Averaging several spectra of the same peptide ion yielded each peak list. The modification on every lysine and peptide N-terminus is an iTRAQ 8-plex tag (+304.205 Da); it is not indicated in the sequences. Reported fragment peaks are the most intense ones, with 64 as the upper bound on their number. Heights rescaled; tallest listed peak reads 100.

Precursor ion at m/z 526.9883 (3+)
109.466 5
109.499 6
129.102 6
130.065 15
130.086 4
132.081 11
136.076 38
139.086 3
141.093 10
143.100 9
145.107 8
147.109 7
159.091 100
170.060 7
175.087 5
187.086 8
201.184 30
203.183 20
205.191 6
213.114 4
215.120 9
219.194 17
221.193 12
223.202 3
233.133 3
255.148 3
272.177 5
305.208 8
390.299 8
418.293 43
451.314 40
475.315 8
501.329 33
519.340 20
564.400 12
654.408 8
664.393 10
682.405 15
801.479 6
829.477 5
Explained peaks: [(159.091, "immonium W"), (418.293, "b1"), (451.314, "y1"), (136.076, "immonium Y"), (501.329, "b2-H2O"), (519.340, "b2"), (682.405, "b3"), (564.400, "y2"), (664.393, "b3-H2O"), (654.408, "a3"), (390.299, "a1"), (305.208, "whole tag"), (801.479, "a4"), (829.477, "b4")]
Assignment: ITYFWIK
Estimated confidence: 0.99
Modified residues: only the fixed ones; Monoisotopic mass: 1577.9431 Da; Explained intensity: 61%; Cleavages seen: 6 of 6; From protein: GDP-mannose 3,5-epimerase (At5g28840, Q93VR3); Residues: 331-337; Taxon: Arabidopsis thaliana; Order not fixed by the main ion series: none

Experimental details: Species of origin: Arabidopsis thaliana. MS/MS fragmentation: HCD.